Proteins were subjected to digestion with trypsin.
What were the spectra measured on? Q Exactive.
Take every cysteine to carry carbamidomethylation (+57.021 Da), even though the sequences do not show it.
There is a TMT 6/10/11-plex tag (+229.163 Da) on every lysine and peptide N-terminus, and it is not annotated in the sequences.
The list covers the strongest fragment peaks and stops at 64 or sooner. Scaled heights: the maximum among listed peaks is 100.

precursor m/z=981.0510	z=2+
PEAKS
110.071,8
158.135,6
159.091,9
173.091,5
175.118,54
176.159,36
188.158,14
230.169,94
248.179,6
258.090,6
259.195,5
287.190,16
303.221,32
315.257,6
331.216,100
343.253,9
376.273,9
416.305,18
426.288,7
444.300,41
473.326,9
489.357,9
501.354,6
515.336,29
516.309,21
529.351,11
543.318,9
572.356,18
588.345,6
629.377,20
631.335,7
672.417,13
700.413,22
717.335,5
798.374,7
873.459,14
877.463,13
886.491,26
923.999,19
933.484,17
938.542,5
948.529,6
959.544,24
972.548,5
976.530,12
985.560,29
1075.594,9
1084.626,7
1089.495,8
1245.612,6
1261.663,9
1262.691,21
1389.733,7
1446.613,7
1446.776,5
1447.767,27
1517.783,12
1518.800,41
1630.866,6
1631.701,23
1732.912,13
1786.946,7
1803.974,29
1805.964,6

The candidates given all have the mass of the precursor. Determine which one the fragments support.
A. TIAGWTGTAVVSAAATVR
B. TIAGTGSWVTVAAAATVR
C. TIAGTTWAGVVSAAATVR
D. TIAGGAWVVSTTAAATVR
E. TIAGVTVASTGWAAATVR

It is D, TIAGGAWVVSTTAAATVR. Matched b and y ions per candidate: 10 for A, 10 for B, 10 for C, 18 for D and 10 for E.

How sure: 99%
Interpreted peaks:
m/z 159.091: imm W
m/z 173.091: int TA
m/z 175.118: y(1)
m/z 230.169: tag ion
m/z 303.221: a(1)
m/z 331.216: b(1)
m/z 416.305: a(2)
m/z 426.288: b(2)-H2O
m/z 444.300: b(2)
m/z 515.336: b(3)
m/z 572.356: b(4)
m/z 588.345: y(6)
m/z 629.377: b(5)
m/z 631.335: y(12)^2
m/z 672.417: a(6)
m/z 700.413: b(6)
m/z 877.463: y(9)
m/z 886.491: b(7)
m/z 972.548: prec-NH3^2
m/z 976.530: y(10)
m/z 985.560: b(8)
m/z 1075.594: y(11)
m/z 1084.626: b(9)
m/z 1261.663: y(12)
m/z 1389.733: y(14)
m/z 1446.776: y(15)
m/z 1517.783: y(16)
m/z 1630.866: y(17)
m/z 1786.946: b(17)